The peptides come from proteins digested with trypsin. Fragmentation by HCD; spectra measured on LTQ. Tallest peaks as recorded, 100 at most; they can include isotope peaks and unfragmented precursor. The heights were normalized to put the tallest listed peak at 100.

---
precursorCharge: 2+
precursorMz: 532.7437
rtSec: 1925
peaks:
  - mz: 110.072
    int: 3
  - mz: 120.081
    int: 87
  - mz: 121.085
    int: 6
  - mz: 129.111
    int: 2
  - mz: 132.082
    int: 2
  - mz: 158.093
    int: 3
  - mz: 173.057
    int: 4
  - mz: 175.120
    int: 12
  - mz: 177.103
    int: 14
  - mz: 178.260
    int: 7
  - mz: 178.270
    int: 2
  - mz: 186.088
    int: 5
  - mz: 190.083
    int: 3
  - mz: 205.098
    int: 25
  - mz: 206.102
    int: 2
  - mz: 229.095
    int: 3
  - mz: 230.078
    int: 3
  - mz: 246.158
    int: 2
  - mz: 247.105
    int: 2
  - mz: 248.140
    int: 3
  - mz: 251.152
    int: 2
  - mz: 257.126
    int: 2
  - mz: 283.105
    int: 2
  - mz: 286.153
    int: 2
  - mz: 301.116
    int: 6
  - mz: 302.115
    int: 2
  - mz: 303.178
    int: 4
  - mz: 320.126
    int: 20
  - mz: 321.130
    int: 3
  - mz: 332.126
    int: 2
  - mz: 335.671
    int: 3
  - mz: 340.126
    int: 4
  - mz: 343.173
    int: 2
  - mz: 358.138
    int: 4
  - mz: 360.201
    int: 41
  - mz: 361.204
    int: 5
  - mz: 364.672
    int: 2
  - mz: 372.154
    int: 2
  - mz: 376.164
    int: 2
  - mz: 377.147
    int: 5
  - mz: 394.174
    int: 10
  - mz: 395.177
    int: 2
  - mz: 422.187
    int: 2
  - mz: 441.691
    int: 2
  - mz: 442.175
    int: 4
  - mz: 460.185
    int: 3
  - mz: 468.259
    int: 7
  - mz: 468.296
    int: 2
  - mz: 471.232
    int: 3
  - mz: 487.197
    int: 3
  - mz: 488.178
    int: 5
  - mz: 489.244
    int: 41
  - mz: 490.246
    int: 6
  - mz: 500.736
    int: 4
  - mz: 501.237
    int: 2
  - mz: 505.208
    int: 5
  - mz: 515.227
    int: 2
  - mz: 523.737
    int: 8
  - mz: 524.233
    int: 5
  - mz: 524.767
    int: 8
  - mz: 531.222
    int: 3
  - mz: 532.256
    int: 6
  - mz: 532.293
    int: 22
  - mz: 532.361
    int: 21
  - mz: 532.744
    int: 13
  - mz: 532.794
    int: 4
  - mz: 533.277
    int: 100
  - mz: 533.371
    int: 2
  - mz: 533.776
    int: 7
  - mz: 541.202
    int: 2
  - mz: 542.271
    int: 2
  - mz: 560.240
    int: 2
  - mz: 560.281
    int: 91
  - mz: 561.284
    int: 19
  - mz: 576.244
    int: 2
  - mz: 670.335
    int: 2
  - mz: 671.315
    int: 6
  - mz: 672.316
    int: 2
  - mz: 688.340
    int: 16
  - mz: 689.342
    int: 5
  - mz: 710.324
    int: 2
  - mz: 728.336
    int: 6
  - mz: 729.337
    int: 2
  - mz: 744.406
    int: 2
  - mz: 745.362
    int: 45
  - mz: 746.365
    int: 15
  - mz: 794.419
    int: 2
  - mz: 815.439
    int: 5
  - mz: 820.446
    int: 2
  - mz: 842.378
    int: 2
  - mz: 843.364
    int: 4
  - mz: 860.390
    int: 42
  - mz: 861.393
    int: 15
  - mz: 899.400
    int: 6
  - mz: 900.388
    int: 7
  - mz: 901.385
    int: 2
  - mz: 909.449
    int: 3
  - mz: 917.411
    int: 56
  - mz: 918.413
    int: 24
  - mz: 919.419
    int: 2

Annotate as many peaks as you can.
175.120: y1 +R
246.158: y2 +A
303.178: y3 +G
360.201: y4 +G
489.244: y5 +E
560.281: y6 +A
688.340: y7 +Q
745.362: y8 +G
860.390: y9 +D
917.411: y10 +G
205.098: b2 +FG
320.126: b3 +D
377.147: b4 +G
505.208: b5 +Q
576.244: b6 +A
158.093: y1-NH3
286.153: y3-NH3
343.173: y4-NH3
471.232: y5-H2O
542.271: y6-H2O
670.335: y7-H2O
671.315: y7-NH3
335.671: y7-H2O 2+
728.336: y8-NH3
364.672: y8-NH3 2+
842.378: y9-H2O
843.364: y9-NH3
422.187: y9-NH3 2+
899.400: y10-H2O
900.388: y10-NH3
302.115: b3-H2O
487.197: b5-H2O
488.178: b5-NH3
177.103: a2
523.737: precursor-H2O 2+
532.744: precursor 2+
173.057: int GD
186.088: int GQ
230.078: int GDG
257.126: int GQA
301.116: int DGQ
358.138: int GDGQ
372.154: int DGQA
120.081: immonium F
121.085: immonium F isotope
206.102: b2 isotope
321.130: b3 isotope
361.204: y4 isotope
490.246: y5 isotope
561.284: y6 isotope
672.316: y7-NH3 isotope
689.342: y7 isotope
729.337: y8-NH3 isotope
746.365: y8 isotope
861.393: y9 isotope
901.385: y10-NH3 isotope
918.413: y10 isotope
919.419: y10 2nd isotope

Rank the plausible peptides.
FGDGQAEGGAR - high

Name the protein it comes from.
Pyruvate, phosphate dikinase (ppdK, Q2KBH2), residues 8 to 18.

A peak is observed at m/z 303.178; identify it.
The ion at m/z 303.178 is y3, corresponding to the last 3 residues (GAR), charge 1+.

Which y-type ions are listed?
y1, y2, y3, y4, y5, y6, y7, y8, y9 and y10.